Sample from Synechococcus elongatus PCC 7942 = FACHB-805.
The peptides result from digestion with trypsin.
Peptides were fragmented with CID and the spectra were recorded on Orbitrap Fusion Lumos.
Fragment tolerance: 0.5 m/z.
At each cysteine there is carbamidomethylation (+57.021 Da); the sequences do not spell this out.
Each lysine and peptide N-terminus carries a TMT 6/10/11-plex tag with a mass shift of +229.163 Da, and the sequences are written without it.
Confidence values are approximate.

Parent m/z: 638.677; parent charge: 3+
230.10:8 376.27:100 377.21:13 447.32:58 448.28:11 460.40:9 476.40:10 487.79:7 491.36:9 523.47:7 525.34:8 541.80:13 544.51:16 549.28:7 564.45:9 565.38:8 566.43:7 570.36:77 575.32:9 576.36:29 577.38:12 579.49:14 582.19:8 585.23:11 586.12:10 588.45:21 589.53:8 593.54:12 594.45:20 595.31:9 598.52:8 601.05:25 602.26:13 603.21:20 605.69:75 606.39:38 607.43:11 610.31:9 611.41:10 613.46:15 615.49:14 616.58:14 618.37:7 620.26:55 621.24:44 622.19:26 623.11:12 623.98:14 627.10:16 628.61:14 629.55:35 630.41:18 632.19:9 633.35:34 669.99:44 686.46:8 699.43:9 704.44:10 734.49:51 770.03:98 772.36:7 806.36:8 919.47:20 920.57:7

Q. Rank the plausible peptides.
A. {"DAGFWIYGAAGEAK": "99%"}

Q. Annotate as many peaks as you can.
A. y1 at 376.27; b13(2+) at 770.03; b8(2+) at 570.36; b9(2+) at 605.69; y2 at 447.32; b4 at 620.26; b12(2+) at 734.49; b11(2+) at 669.99; y4 at 633.35; y3 at 576.36; b6 at 919.47; y1 M+1 at 377.21; b7(2+) at 541.80; y3 M+1 at 577.38; y2 M+1 at 448.28; y5 at 704.44; b5 at 806.36; b6 M+1 at 920.57

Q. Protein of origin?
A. RNA methyltransferase TrmH, group 3 (Synpcc7942_2119, Q31LC0), residues 406 to 419 (other genes whose proteins hold it: 1).

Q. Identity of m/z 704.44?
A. For m/z 704.44, the assignment is y5: the last 5 residues (AGEAK), charge 1+.